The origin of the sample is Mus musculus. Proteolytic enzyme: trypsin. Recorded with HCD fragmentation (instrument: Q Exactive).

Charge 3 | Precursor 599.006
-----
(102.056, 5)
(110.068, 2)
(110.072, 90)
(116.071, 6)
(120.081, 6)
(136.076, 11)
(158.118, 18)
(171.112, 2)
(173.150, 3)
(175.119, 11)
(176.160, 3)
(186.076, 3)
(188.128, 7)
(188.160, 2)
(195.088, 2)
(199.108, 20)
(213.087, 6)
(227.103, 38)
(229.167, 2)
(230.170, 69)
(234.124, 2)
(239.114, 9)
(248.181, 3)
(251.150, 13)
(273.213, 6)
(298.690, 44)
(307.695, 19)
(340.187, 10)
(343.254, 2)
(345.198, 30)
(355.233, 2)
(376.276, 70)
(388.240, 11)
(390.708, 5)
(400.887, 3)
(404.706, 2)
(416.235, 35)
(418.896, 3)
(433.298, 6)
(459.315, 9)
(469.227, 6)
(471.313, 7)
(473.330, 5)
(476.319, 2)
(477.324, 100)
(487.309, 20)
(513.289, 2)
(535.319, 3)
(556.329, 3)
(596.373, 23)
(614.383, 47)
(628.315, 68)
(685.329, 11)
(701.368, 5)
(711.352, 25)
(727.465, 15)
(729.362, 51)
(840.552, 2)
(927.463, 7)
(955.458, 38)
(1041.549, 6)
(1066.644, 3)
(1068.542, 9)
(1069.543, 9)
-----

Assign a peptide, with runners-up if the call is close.
[+229.1629]-DAPDTPELLHTK[+229.1629], 99%

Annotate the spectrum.
* 477.324 = y2
* 110.072 = imm H
* 376.276 = y1
* 230.170 = cleaved tag
* 628.315 = b4
* 729.362 = b5
* 614.383 = y3
* 298.690 = y3-H2O++
* 227.103 = internal PE
* 955.458 = b7
* 416.235 = b2
* 345.198 = b1
* 711.352 = b5-H2O
* 596.373 = y3-H2O
* 199.108 = internal TP
* 307.695 = y3++
* 727.465 = y4
* 251.150 = internal LH
* 388.240 = a2
* 340.187 = internal PEL
* 239.114 = internal HT
* 1069.543 = b8 13C
* 1068.542 = b8
* 459.315 = y2-H2O
* 927.463 = a7
* 213.087 = internal PD
* 102.056 = imm E
* 701.368 = b11-H2O++
* 1066.644 = y7
* 840.552 = y5
* 513.289 = b3
* 171.112 = internal TP-CO
* 355.233 = y4-H2O++

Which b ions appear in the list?
b1, b2, b3, b4, b5, b7 and b8.

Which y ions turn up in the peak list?
y1, y2, y3, y4, y5 and y7.

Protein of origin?
Tyrosine-protein kinase ABL1 (Abl1, P00520), residues 543 to 554.